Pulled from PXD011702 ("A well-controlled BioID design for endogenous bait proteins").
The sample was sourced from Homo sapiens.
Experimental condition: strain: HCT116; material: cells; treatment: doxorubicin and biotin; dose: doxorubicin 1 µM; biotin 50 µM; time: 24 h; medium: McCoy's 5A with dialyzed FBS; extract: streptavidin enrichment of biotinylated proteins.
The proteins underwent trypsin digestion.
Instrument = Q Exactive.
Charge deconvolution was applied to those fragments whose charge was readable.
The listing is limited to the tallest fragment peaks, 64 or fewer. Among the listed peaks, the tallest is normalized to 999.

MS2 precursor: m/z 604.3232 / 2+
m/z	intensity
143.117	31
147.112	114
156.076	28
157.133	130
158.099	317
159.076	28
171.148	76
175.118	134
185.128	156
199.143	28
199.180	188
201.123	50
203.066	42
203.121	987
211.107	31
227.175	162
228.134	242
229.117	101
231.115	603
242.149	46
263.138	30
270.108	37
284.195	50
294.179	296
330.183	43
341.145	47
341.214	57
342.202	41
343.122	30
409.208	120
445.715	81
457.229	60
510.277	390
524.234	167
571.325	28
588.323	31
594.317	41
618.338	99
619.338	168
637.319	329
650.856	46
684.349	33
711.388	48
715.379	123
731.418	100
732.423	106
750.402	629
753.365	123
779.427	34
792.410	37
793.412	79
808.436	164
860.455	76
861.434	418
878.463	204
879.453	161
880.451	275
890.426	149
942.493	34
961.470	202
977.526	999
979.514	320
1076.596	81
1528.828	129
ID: MVVQLIDDFK (prob. 0.95); MVVQLLDDFK (prob. 0.05)
PTMs: none; Molecular formula: C55H90N12O16S; Theoretical neutral mass: 1206.6318 Da; Precursor mass error: +0.0 ppm; Share of listed intensity explained: 60%; Backbone bonds with an ion: 9 of 9; Neutral mass: 1206.632 Da
Annotated peaks for the first candidate: 147.112 y1, 171.148 internal VV-CO, 199.143 internal VV, 199.180 internal LI-CO, 201.123 internal ID-CO, 203.121 a2, 227.175 internal LI, 228.134 internal VQ, 229.117 internal ID, 231.115 b2, 242.149 internal QL, 294.179 y2, 330.183 b3, 342.202 internal LID, 409.208 y3, 457.229 internal LIDD, 524.234 y4, 571.325 b5, 637.319 y5, 750.402 y6, 860.455 y7-H2O, 861.434 y7-NH3, 878.463 y7, 977.526 y8, 1076.596 y9